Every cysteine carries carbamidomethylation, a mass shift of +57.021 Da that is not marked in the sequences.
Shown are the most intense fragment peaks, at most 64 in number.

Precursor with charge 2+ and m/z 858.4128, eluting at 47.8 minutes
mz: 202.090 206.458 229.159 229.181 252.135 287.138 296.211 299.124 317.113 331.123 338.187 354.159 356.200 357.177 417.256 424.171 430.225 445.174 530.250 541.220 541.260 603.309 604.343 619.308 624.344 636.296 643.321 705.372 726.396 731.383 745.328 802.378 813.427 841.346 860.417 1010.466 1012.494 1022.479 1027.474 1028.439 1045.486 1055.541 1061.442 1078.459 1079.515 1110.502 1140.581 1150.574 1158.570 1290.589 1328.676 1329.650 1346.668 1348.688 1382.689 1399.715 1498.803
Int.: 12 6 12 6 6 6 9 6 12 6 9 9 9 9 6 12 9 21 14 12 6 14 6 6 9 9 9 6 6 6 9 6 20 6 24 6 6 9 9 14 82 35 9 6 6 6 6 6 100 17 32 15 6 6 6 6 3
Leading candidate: NSDAGLLGQEQGELER - 60%; alternatively NSDAGILGQEQGELER - 30%
The sequence fits with Ile and with Leu.
Observed mass: 1714.811 Da
Assignments (top candidate): 603.31 -> y5+; 860.42 -> y7+ +EQ; 1045.49 -> y9+ +GQ; 1158.57 -> y10+ +L; 1328.68 -> y12+ +GL; 1399.72 -> y13+ +A; 317.11 -> b3+ +NSD; 445.17 -> b5+ +AG; 287.14 -> y2-NH3+; 1027.47 -> y9-H2O+; 1140.58 -> y10-H2O+; 1382.69 -> y13-NH3+; 541.22 -> b6-NH3+; 331.12 -> internal SDAG; 357.18 -> internal DAGL

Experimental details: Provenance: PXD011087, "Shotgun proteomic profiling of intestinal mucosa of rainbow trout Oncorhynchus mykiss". The sample derives from Oncorhynchus mykiss. Experimental condition: material: posterior intestinal mucosa; treatment: Yersinia ruckeri biotype 1 (CSF007-82) bath exposure; time: 3 days post exposure; extract: FASP tryptic digest. Proteins were proteolysed with trypsin. Source instrument: TripleTOF 5600.